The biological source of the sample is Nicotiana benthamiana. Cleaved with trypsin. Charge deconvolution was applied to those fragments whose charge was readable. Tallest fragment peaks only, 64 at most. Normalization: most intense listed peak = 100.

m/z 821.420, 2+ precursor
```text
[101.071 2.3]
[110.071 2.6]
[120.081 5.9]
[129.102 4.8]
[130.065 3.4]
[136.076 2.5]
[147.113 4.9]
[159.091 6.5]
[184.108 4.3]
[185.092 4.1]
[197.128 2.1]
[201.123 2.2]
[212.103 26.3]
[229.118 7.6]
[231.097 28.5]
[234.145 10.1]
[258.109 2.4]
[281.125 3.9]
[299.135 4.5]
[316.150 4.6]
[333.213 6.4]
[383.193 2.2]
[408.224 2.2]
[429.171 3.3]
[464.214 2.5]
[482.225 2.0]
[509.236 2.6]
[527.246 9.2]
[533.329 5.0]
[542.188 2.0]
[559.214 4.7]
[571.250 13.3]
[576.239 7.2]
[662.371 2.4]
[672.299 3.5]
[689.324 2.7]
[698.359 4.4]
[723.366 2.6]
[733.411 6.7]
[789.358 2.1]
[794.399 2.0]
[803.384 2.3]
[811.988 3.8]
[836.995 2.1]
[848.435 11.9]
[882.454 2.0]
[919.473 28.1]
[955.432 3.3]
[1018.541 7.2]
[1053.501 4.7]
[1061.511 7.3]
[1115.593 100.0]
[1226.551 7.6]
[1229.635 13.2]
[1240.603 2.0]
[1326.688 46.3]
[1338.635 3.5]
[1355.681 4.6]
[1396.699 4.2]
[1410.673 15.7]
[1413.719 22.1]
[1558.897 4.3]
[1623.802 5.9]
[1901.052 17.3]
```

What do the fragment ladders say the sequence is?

Precursor record: m/z 821.420 | charge 2+ | neutral mass 1640.825 Da.

y series (read from the C-terminus; start 19.018, water plus a proton):
y1 147.113: +128.095 = K
y2 234.145: +87.032 = S
y3 333.213: +99.068 = V
y5 533.329: +200.116 = a mass that would fit L/I + S, or T + V
y6 662.371: +129.042 = E
y7 733.411: +71.040 = A
y8 848.435: +115.024 = D
y9 919.473: +71.038 = A
y10 1018.541: +99.068 = V
y11 1115.593: +97.052 = P
y12 1229.635: +114.042 = N
y13 1326.688: +97.053 = P
y14 1413.719: +87.031 = S
What is left from the last y ion to MH+: 228.11 = a mass that would fit D + L/I, or E + V

For the b series, read from the N-terminus and start from a proton (1.007):
b2 229.118: +228.111 = a mass that would fit D + L/I, or E + V, or M + P
b3 316.150: +87.032 = S
b5 527.246: +211.096 = a mass that would fit N + P
b7 723.366: +196.120 = a mass that would fit P + V
b8 794.399: +71.033 = A

That gives [228.111]SPNPVADAE[200.116]VSK; these steps do not settle the rest.

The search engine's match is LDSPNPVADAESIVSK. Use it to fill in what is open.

LD weighs 228.111, for the gap of 228.111.
SI weighs 200.116, for the gap of 200.116.
Total: 1640.826 Da calculated, 1640.825 Da from the precursor.

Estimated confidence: secure
Peak assignments: 129.10 (y1-H2O) | 147.11 (y1) | 184.11 (internal PN-CO) | 185.09 (internal SP) | 197.13 (internal PV) | 201.12 (a2) | 212.10 (internal PN) | 229.12 (b2) | 234.15 (y2) | 258.11 (internal ADA) | 281.13 (internal SPN-H2O) | 299.14 (internal SPN) | 316.15 (b3) | 333.21 (y3) | 383.19 (internal PVAD) | 408.22 (internal PNPV) | 509.24 (b5-H2O) | 527.25 (b5) | 533.33 (y5) | 662.37 (y6) | 698.36 (y14-H2O^2+) | 723.37 (b7) | 733.41 (y7) | 794.40 (b8) | 848.44 (y8) | 919.47 (y9) | 1018.54 (y10) | 1115.59 (y11) | 1229.64 (y12) | 1326.69 (y13) | 1396.70 (y14-NH3) | 1413.72 (y14)